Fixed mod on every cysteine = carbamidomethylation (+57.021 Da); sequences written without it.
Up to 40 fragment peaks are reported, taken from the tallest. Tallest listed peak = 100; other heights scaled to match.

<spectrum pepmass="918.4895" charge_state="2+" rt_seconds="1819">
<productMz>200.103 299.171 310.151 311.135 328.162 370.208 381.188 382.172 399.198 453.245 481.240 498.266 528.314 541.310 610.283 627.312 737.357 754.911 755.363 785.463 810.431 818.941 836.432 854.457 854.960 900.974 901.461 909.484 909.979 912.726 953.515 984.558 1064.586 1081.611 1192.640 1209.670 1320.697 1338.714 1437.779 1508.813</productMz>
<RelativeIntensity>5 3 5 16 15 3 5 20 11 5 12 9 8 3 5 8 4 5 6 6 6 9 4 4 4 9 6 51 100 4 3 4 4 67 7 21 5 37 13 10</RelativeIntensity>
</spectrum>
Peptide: QAQAVEQPAQTRPANVK (confident, 99%)
PTMs: none | Formula: C77H130N26O26 | Mass error: -0.3 ppm | Bonds covered: 10 of 16 | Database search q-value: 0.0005 | Precursor neutral mass: 1834.964 Da | Order not fixed by the main ion series: A9-Q10, T11-R12, P13-K17
Ion assignments: 200.10 [b2+]; 299.17 [internal QAV]; 310.15 [b3-H2O+]; 311.14 [b3-NH3+]; 328.16 [b3+]; 370.21 [internal AQAV]; 381.19 [b4-H2O+]; 382.17 [b4-NH3+]; 399.20 [b4+]; 481.24 [b5-NH3+]; 498.27 [b5+]; 528.31 [y5+]; 541.31 [y10++]; 610.28 [b6-NH3+]; 627.31 [b6+]; 737.36 [b7-H2O+]; 754.91 [y14++]; 755.36 [b7+]; 785.46 [y7+]; 810.43 [y15-NH3++]; 818.94 [y15++]; 836.43 [b16-H2O++]; 854.46 [y16++]; 854.96 [y16++ 13C]; 909.48 [precursor-H2O++]; 909.98 [precursor-NH3++]; 984.56 [y9+]; 1064.59 [y10-NH3+]; 1081.61 [y10+]; 1192.64 [y11-NH3+]; 1209.67 [y11+]; 1320.70 [y12-H2O+]; 1338.71 [y12+]; 1437.78 [y13+]; 1508.81 [y14+]

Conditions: The sample: organism: Lactiplantibacillus plantarum; strain: PCM 2675; material: extracellular vesicles; medium: MRS agar. Proteins were proteolysed with trypsin. For these measurements the instrument was Q Exactive HF.